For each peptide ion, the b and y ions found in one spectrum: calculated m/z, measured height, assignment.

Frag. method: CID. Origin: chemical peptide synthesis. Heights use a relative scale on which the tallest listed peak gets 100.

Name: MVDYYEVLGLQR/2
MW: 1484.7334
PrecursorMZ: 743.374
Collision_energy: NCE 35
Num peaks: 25
231.116 2 b2
303.178 8 y2
343.221 1 y6^2
346.143 7 b3
416.262 10 y3
473.283 100 y4
489.274 1 y8^2
509.206 6 b4
570.806 1 y9^2
586.367 32 y5
628.320 1 y10^2
672.270 10 b5
677.854 1 y11^2
685.436 15 y6
801.312 11 b6
814.478 22 y7
900.381 21 b7
977.541 24 y8
1013.465 57 b8
1070.486 10 b9
1140.605 7 y9
1183.570 10 b10
1255.632 17 y10
1311.629 4 b11
1354.700 1 y11

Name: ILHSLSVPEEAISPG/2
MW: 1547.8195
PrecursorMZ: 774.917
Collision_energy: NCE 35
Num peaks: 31
227.175 1 b2
260.124 26 y3
364.234 1 b3
373.208 2 y4
424.255 1 b8^2
444.245 2 y5
451.266 1 b4
553.298 2 b10^2
564.350 5 b5
573.288 3 y6
588.817 11 b11^2
645.359 9 b12^2
651.382 7 b6
661.833 2 y13^2
688.875 40 b13^2
702.330 2 y7
718.375 1 y14^2
737.401 7 b14^2
750.451 72 b7
799.383 85 y8
847.504 2 b8
898.452 5 y9
976.546 5 b9
985.484 3 y10
1098.568 1 y11
1105.589 8 b10
1176.626 14 b11
1185.600 1 y12
1289.710 88 b12
1322.659 1 y13
1376.742 100 b13

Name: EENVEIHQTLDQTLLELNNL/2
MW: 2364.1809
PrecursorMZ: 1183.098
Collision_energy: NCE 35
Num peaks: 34
360.188 12 y3
473.272 33 y4
601.246 5 b5
602.314 45 y5
714.330 9 b6
715.398 36 y6
769.360 14 b13^2
825.902 17 b14^2
826.436 13 y14^2
828.483 26 y7
851.389 13 b7
882.444 7 b15^2
882.978 7 y15^2
929.530 25 y8
946.965 37 b16^2
947.499 37 y16^2
979.448 13 b8
997.034 16 y17^2
1057.589 28 y9
1060.529 56 b18^2
1117.550 79 b19^2
1118.576 32 y19^2
1172.616 18 y10
1193.580 18 b10
1285.700 6 y11
1308.607 44 b11
1436.665 37 b12
1537.713 17 b13
1650.797 76 b14
1651.865 41 y14
1763.881 100 b15
1764.949 94 y15
1892.924 71 b16
1893.992 60 y16

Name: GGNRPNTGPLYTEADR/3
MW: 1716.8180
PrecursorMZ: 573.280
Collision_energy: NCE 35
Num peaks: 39
175.119 2 y1
181.095 1 y3^2
193.101 1 b4^2
229.093 1 b3
290.146 3 y2
296.140 5 y5^2
349.172 2 b7^2
361.183 20 y3
377.672 25 y6^2
377.683 25 b8^2
385.194 5 b4
426.210 12 b9^2
434.214 1 y7^2
482.740 80 y8^2
482.752 80 b10^2
490.226 28 y4
511.251 11 y9^2
561.775 37 y10^2
564.283 80 b11^2
591.273 74 y5
596.290 5 b6
614.807 24 b12^2
667.323 6 y12^2
679.328 21 b13^2
697.338 7 b7
714.847 8 b14^2
745.373 3 y13^2
754.337 100 y6
754.359 100 b8
772.360 5 b15^2
802.395 2 y14^2
851.412 1 b9
867.421 8 y7
964.473 26 y8
964.496 26 b10
1021.495 1 y9
1122.543 1 y10
1127.559 2 b11
1228.607 1 b12

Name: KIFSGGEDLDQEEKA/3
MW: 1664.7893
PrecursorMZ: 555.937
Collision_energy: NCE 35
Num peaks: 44
195.131 1 b3^2
218.150 10 y2
238.621 1 y4^2
238.647 1 b4^2
242.186 2 b2
267.158 1 b5^2
295.668 1 b6^2
302.650 3 y5^2
347.193 6 y3
360.164 9 y6^2
360.190 9 b7^2
389.255 6 b3
416.706 5 y7^2
417.703 7 b8^2
474.219 27 y8^2
474.245 27 b9^2
476.235 12 y4
476.287 12 b4
531.759 22 b10^2
533.308 3 b5
538.741 4 y9^2
567.251 1 y10^2
590.330 2 b6
595.762 10 y11^2
595.788 10 b11^2
604.294 12 y5
639.278 2 y12^2
660.309 16 b12^2
719.321 38 y6
719.372 38 b7
724.831 43 b13^2
769.354 4 y14^2
788.878 100 b14^2
832.405 3 y7
834.399 17 b8
947.432 9 y8
947.483 9 b9
1062.510 3 b10
1076.474 1 y9
1133.496 1 y10
1190.517 1 y11
1190.569 1 b11
1319.611 1 b12
1448.654 1 b13

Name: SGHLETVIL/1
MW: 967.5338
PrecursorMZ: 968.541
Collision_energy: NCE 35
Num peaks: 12
282.120 1 b3
344.254 1 y3
395.204 2 b4
445.302 1 y4
524.246 6 b5
574.345 1 y5
625.294 7 b6
687.429 1 y6
724.362 78 b7
824.488 3 y7
837.446 100 b8
881.509 1 y8

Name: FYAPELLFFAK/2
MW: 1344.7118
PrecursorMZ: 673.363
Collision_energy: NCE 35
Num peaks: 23
218.150 1 y2
311.139 45 b2
313.189 1 y5^2
365.218 5 y3
382.176 34 b3
434.252 1 y7^2
479.229 1 b4
482.779 13 y8^2
512.287 11 y4
518.297 39 y9^2
599.829 1 y10^2
608.271 1 b5
625.371 4 y5
721.356 2 b6
738.455 2 y6
834.440 6 b7
867.497 2 y7
964.550 100 y8
981.508 2 b8
1035.587 62 y9
1128.576 2 b9
1198.651 1 y10
1199.614 2 b10

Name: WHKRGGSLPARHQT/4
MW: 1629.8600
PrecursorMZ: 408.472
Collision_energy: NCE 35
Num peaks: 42
120.066 1 y1
162.576 1 b2^2
181.100 1 y4^3
193.095 1 y3^2
222.459 1 b5^3
237.130 1 y6^3
248.124 2 y2
274.824 1 y7^3
304.674 4 b4^2
306.664 1 y5^2
308.172 1 b8^3
322.842 1 y9^3
324.146 15 b2
340.523 1 b9^3
341.849 2 y10^3
355.191 7 y6^2
361.696 5 b6^2
364.202 1 b10^3
393.883 17 y11^3
411.733 1 y7^2
416.235 6 b11^3
436.581 34 y12^3
455.249 2 y8^2
461.922 100 b12^3
482.268 57 y13^3
483.759 4 y9^2
504.608 59 b13^3
510.280 2 b9^2
512.270 5 y10^2
541.284 3 y4
545.799 1 b10^2
590.321 1 y11^2
608.342 2 b4
612.321 2 y5
623.849 6 b11^2
654.368 1 y12^2
692.379 4 b12^2
709.374 2 y6
722.385 1 b6
822.458 1 y7
922.501 1 b8
1019.553 1 b9

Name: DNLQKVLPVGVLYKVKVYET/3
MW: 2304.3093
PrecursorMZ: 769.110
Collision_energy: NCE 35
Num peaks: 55
230.077 7 b2
249.108 3 y2
300.161 1 b5^2
320.171 1 y5^2
343.161 10 b3
349.695 1 b6^2
406.237 1 b7^2
412.171 5 y3
433.753 3 y7^2
471.220 7 b4
504.298 4 b9^2
511.240 4 y4
515.284 5 y8^2
532.809 12 b10^2
571.826 8 y9^2
582.343 40 b11^2
599.315 5 b5
621.361 7 y10^2
639.335 28 y5
649.871 22 y11^2
698.383 18 b6
699.406 8 y12^2
720.417 18 b13^2
738.403 33 y6
747.932 29 y13^2
784.464 2 b14^2
804.474 33 y14^2
811.467 38 b7
833.998 21 b15^2
854.008 52 y15^2
866.498 29 y7
898.046 30 b16^2
908.520 3 b8
918.056 59 y16^2
947.580 38 b17^2
982.085 20 y17^2
1007.588 12 b9
1029.562 100 y8
1038.627 6 y18^2
1064.610 29 b10
1093.633 19 b19^2
1095.648 1 y19^2
1142.646 15 y9
1163.678 28 b11
1241.714 2 y10
1276.762 10 b12
1298.735 5 y11
1397.804 1 y12
1439.826 5 b13
1494.857 3 y13
1567.921 1 b14
1607.941 1 y14
1666.989 1 b15
1707.009 1 y15
1795.084 1 b16

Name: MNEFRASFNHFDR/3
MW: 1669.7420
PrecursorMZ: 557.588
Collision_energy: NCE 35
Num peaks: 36
175.119 16 y1
219.111 1 y3^2
246.091 12 b2
287.640 15 y4^2
290.146 5 y2
339.655 2 b5^2
344.662 10 y5^2
375.133 6 b3
375.174 6 b6^2
418.196 7 y6^2
418.690 7 b7^2
437.214 35 y3
461.712 5 y7^2
492.224 2 b8^2
497.230 7 y8^2
522.202 7 b4
549.245 8 b9^2
574.273 23 y4
575.281 16 y9^2
617.775 14 b10^2
648.815 39 y10^2
678.303 4 b5
688.316 16 y5
691.309 10 b11^2
713.337 100 y11^2
748.822 23 b12^2
749.340 37 b6
770.358 92 y12^2
835.385 5 y6
836.372 7 b7
922.417 2 y7
983.440 8 b8
993.454 2 y8
1097.483 9 b9
1234.542 1 b10
1296.623 1 y10

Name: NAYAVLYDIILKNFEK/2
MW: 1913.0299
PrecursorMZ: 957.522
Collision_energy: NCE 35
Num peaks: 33
276.155 1 y2
349.151 22 b3
420.188 20 b4
423.224 10 y3
519.256 22 b5
537.267 28 y4
632.340 28 b6
665.362 36 y5
689.392 8 b12^2
698.398 13 y11^2
746.414 6 b13^2
747.932 17 y12^2
778.446 67 y6
783.451 24 y13^2
864.982 34 y14^2
884.469 23 b15^2
891.530 42 y7
900.501 24 y15^2
910.430 44 b8
1004.614 40 y8
1023.515 35 b9
1119.641 59 y9
1136.599 40 b10
1249.683 21 b11
1282.704 100 y10
1377.778 11 b12
1395.788 77 y11
1491.821 8 b13
1494.857 22 y12
1565.894 18 y13
1638.889 4 b14
1728.957 1 y14
1767.932 13 b15

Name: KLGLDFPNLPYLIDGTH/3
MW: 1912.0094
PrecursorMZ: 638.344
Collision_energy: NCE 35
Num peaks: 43
215.090 1 y4^2
242.186 1 b2
257.124 1 y2
264.163 1 b5^2
271.632 1 y5^2
299.208 1 b3
314.146 5 y3
328.174 2 y6^2
386.224 1 b7^2
409.706 1 y7^2
412.292 2 b4
429.173 15 y4
443.245 5 b8^2
458.232 100 y8^2
499.787 35 b9^2
514.774 10 y9^2
527.319 2 b5
542.257 32 y5
548.313 15 b10^2
620.322 12 y11^2
629.845 8 b11^2
655.341 19 y6
674.387 10 b6
686.387 33 b12^2
693.856 2 y12^2
742.929 18 b13^2
751.370 1 y13^2
771.440 1 b7
800.443 12 b14^2
818.404 13 y7
828.953 1 b15^2
836.422 1 y15^2
879.477 2 b16^2
885.483 20 b8
892.965 1 y16^2
915.457 72 y8
998.567 52 b9
1028.541 1 y9
1095.620 1 b10
1142.584 1 y10
1239.637 1 y11
1258.683 1 b11
1371.767 1 b12

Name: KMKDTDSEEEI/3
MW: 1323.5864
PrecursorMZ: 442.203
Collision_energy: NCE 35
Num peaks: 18
132.102 3 y1
252.136 1 b4^2
260.143 1 b2
261.145 1 y2
360.173 1 b6^2
388.238 1 b3
390.187 1 y3
468.211 2 b8^2
503.265 1 b4
519.230 1 y4
532.732 7 b9^2
597.253 100 b10^2
604.312 2 b5
606.262 4 y5
719.339 1 b6
721.289 1 y6
806.371 1 b7
1065.458 1 y9